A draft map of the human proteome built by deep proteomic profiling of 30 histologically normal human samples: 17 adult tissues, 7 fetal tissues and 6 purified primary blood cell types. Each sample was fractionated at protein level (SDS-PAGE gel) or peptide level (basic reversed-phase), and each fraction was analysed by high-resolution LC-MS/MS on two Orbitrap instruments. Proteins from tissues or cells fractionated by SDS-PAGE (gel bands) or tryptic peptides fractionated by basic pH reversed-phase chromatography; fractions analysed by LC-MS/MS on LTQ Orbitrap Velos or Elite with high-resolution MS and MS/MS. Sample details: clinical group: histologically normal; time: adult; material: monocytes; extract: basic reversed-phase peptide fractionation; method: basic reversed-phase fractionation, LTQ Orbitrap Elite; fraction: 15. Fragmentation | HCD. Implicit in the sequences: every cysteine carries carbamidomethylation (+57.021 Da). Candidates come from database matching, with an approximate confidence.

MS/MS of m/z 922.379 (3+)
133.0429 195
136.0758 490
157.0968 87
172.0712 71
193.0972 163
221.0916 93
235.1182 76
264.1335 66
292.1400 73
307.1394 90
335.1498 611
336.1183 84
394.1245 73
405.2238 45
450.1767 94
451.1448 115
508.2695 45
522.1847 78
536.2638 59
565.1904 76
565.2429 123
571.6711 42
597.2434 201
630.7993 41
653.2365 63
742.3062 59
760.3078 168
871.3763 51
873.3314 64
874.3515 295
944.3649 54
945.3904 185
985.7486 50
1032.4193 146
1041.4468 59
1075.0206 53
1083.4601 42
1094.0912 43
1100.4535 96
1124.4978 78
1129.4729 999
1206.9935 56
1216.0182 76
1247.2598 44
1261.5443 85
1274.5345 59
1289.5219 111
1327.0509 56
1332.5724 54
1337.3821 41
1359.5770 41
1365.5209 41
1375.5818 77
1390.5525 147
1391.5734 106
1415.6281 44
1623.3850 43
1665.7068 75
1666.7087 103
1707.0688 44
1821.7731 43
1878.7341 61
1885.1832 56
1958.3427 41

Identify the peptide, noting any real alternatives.
- [+43.0058]-AGYDDMGPHIFQTCPSANYFDCR 99%

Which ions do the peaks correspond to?
1129.4729 → y9
335.1498 → y2
136.0758 → imm Y
874.3515 → y6
597.2434 → y4
133.0429 → imm C(cam)
945.3904 → y7
760.3078 → y5
193.0972 → GY-28 internal
1390.5525 → y11
1032.4193 → y8
565.2429 → y9^2+
451.1448 → GYDD internal
1100.4535 → b10
450.1767 → y3
221.0916 → GY internal
307.1394 → a3
336.1183 → GYD internal
1375.5818 → b12
565.1904 → b5
235.1182 → PH internal
292.1400 → GPH internal
394.1245 → YDD internal
172.0712 → b2
742.3062 → y5-18
1206.9935 → b21-18^2+
405.2238 → GPHI internal

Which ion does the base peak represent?
The signal at m/z 1129.4729 corresponds to y9, namely the last 9 residues (PSANYFDCR), charge 1+.

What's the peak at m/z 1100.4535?
That's b10 at m/z 1100.4535, in other words the first 10 residues (AGYDDMGPHI), charge 1+.

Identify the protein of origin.
Proteasome subunit alpha type-1 (PSMA1, P25786), residues 135 to 157.